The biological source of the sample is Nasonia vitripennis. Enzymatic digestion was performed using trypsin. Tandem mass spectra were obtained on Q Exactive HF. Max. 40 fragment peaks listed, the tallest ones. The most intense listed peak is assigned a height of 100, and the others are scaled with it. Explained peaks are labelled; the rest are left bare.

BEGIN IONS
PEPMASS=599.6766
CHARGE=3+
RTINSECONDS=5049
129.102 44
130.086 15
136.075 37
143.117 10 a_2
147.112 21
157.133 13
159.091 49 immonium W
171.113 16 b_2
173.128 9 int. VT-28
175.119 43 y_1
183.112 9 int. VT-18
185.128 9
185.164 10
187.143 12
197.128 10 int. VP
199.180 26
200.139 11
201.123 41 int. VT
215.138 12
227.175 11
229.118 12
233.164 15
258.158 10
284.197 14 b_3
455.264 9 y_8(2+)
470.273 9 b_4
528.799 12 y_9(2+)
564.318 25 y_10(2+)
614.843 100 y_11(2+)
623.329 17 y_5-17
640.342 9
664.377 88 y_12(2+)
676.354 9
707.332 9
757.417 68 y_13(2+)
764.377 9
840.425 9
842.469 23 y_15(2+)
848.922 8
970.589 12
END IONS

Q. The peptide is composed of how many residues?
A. 16 amino acid residues.

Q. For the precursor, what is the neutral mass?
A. Neutral mass: 1796.008 Da; formula: (m/z − 1.00728) × 3.

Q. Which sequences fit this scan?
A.
- LGLWVTAFGLVPRPDR [99%]

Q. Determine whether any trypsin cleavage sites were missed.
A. There are none.

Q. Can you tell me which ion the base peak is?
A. Assignment for m/z 614.843: y_11(2+), i.e. the last 11 residues (TAFGLVPRPDR), charge 2+.

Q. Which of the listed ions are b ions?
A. b2, b3 and b4.